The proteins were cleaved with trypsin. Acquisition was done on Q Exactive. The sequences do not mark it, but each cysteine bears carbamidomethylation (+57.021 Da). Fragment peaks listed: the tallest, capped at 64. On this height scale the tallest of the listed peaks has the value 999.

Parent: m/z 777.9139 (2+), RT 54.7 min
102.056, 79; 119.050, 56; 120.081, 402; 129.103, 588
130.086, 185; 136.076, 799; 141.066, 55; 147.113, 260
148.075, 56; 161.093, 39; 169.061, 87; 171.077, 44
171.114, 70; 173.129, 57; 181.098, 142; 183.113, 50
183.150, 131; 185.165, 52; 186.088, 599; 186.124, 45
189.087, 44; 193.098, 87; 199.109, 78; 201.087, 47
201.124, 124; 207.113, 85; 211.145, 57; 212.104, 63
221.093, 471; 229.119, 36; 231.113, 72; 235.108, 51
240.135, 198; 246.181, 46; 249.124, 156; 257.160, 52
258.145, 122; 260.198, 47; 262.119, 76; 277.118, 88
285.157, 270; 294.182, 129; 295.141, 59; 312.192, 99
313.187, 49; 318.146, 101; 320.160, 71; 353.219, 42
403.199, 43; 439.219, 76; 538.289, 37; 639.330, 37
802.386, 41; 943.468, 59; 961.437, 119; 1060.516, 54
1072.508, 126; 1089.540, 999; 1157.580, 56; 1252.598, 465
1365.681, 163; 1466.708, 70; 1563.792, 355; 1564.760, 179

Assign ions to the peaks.
y(1): 147.113
y(3): 439.219
y(4): 538.289
y(5): 639.330
y(10): 1157.580
b(2): 186.088
b(3): 285.157
y(1)-18: 129.103
y(1)-17: 130.086
y(2)-18: 258.145
b(2)-17: 169.061
a(3): 257.160
immonium E: 102.056
immonium Y: 136.076

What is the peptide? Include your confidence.
ANVINGLAYTVYEK (0.99)
Apparently also in the isolation window: YGVTSFNPTLYPSERDNMLK, 3+, precursor 778.05. Ions: b(2) 221.093, y(2) 260.198, b(3) 320.160, y(9) 1089.540, y(10) 1252.598, y(11) 1365.681, y(13) 1563.792